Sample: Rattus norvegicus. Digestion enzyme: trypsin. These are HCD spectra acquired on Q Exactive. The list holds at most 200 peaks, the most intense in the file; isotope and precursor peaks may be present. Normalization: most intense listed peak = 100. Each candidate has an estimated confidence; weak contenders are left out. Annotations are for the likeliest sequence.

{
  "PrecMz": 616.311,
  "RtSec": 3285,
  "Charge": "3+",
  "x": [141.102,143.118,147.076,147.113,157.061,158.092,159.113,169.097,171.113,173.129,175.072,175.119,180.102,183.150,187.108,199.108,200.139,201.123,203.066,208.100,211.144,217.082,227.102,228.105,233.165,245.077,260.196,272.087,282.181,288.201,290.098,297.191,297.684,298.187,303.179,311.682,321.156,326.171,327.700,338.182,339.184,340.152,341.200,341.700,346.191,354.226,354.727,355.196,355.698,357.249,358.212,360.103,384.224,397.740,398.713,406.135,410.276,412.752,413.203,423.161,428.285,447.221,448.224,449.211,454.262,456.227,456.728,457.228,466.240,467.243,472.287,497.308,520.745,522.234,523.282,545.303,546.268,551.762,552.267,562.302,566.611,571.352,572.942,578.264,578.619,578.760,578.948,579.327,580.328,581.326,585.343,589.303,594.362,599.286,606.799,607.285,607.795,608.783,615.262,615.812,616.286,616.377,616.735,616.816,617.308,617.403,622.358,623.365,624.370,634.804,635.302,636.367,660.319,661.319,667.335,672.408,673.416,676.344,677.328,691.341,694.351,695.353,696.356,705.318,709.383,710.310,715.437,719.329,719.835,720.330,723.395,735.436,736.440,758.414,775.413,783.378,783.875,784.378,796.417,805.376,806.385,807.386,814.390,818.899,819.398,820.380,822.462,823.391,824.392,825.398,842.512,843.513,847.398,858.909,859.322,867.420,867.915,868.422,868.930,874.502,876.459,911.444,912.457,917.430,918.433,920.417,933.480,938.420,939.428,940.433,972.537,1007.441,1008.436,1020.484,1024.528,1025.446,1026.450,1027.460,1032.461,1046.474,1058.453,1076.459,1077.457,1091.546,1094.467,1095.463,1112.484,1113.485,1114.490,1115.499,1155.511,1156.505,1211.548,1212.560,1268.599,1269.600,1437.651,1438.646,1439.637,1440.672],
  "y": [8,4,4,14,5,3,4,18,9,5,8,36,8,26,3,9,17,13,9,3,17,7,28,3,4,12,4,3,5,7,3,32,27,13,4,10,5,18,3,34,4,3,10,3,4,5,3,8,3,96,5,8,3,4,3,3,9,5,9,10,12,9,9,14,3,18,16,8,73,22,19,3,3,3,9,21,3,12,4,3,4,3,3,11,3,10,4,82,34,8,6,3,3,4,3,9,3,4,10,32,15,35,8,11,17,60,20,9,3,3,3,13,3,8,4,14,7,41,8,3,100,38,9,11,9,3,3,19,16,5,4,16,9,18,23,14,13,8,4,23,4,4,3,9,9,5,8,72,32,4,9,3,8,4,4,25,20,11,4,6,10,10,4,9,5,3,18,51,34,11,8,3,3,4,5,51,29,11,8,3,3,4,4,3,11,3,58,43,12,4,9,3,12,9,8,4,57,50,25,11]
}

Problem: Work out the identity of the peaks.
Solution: 141.102 [internal PA-CO], 147.076 [internal SS-CO], 157.061 [internal SS-H2O], 158.092 [y1-NH3], 159.113 [internal VS-CO], 169.097 [internal PA], 175.072 [internal SS], 175.119 [y1], 183.150 [a2], 187.108 [internal VS], 199.108 [internal PE-CO], 200.139 [internal AK], 203.066 [internal SD], 211.144 [b2], 217.082 [internal DE-CO], 227.102 [internal PE], 228.105 [internal PE M+1], 245.077 [internal DE], 272.087 [internal SSD-H2O], 282.181 [b3], 290.098 [internal SSD], 297.191 [internal PAK], 321.156 [y2-NH3], 326.171 [internal PEV], 338.182 [y2], 339.184 [y2 M+1], 355.196 [internal KPE], 360.103 [internal DED], 410.276 [b4], 413.203 [internal PEVS], 449.211 [y3-NH3], 454.262 [internal KPEV], 466.240 [y3], 467.243 [y3 M+1], 546.268 [y14³⁺], 562.302 [y4-NH3], 578.619 [y15³⁺], 578.948 [y15³⁺ M+1], 579.327 [y4], 580.328 [y4 M+1], 615.262 [internal PEVSSD], 622.358 [internal PAKPEV], 623.365 [internal PAKPEV M+1], 624.370 [internal PAKPEV M+2], 634.804 [b12²⁺], 635.302 [b12²⁺ M+1], 636.367 [b6], 676.344 [y5-H2O], 677.328 [y5-NH3], 691.341 [b13²⁺], 694.351 [y5], 695.353 [y5 M+1], 696.356 [y5 M+2], 719.329 [y12²⁺], 719.835 [y12²⁺ M+1], 720.330 [y12²⁺ M+2], 735.436 [b7], 736.440 [b7 M+1], 783.378 [y13²⁺], 783.875 [y13²⁺ M+1], 784.378 [y13²⁺ M+2], 805.376 [y6-H2O], 806.385 [y6-H2O M+1], 807.386 [y6-H2O M+2], 818.899 [y14²⁺], 819.398 [y14²⁺ M+1], 822.462 [b8], 823.391 [y6], 824.392 [y6 M+1], 825.398 [y6 M+2], 858.909 [y15-NH3²⁺], 867.420 [y15²⁺], 867.915 [y15²⁺ M+1], 868.422 [y15²⁺ M+2], 868.930 [y15²⁺ M+3], 920.417 [y7-H2O], 938.420 [y7], 939.428 [y7 M+1], 940.433 [y7 M+2], 1007.441 [y8-H2O], 1008.436 [y8-H2O M+1], 1024.528 [b10], 1025.446 [y8], 1026.450 [y8 M+1], 1027.460 [y8 M+2], 1094.467 [y9-H2O], 1095.463 [y9-H2O M+1], 1112.484 [y9], 1113.485 [y9 M+1], 1114.490 [y9 M+2], 1115.499 [y9 M+3], 1211.548 [y10], 1212.560 [y10 M+1], 1268.599 [b12], 1269.600 [b12 M+1], 1437.651 [y12], 1438.646 [y12 M+1]

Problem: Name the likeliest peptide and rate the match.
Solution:
- LPAKPEVSSDEDIQYR 99%